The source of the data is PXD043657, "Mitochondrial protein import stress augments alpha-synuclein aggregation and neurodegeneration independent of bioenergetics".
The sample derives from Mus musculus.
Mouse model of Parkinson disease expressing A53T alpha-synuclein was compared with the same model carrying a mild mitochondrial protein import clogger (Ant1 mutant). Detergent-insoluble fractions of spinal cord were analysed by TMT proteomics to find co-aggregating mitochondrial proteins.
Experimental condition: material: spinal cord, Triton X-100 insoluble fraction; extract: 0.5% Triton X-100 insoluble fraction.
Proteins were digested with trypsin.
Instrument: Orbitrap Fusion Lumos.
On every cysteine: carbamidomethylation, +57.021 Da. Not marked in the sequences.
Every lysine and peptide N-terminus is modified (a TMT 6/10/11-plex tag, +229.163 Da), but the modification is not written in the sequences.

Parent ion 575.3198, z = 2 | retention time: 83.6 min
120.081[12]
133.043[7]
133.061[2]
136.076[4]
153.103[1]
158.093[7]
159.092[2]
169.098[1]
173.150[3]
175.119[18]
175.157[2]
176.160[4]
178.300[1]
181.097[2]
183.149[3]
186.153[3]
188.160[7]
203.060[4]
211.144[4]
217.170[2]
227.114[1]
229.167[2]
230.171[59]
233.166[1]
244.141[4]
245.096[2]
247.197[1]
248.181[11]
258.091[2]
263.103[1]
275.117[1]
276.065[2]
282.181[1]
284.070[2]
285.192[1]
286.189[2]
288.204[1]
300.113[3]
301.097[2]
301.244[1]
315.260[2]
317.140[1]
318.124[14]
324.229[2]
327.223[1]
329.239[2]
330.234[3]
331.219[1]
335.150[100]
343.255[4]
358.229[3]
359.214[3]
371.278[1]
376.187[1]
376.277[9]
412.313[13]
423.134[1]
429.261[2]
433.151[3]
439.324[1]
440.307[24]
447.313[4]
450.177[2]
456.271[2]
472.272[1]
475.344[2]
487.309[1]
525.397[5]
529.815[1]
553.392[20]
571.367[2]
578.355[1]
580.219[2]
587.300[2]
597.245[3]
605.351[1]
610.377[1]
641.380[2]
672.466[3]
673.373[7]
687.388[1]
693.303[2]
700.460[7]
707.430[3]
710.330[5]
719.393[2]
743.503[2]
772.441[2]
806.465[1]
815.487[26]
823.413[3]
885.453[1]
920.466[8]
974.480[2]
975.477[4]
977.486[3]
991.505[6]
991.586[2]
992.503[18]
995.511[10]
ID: PIIFDCR [99%]
Calculated mass: 1148.6215 Da
Bonds covered: 6 of 6
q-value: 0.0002
From protein: Prohibitin 1 (Phb1, P67778)
Precursor neutral mass: 1148.625 Da
Marked peaks: [(120.081, "imm(F)"), (133.043, "imm(C(cam))"), (158.093, "y1-NH3"), (175.119, "y1"), (230.171, "whole tag"), (263.103, "int FD"), (276.065, "int DC"), (317.140, "y2-H2O"), (318.124, "y2-NH3"), (327.223, "b1"), (335.150, "y2"), (376.187, "int IFD"), (412.313, "a2"), (423.134, "int FDC"), (433.151, "y3-NH3"), (440.307, "b2"), (450.177, "y3"), (525.397, "a3"), (553.392, "b3"), (580.219, "y4-NH3"), (597.245, "y4"), (672.466, "a4"), (693.303, "y5-NH3"), (700.460, "b4"), (710.330, "y5"), (815.487, "b5"), (823.413, "y6")]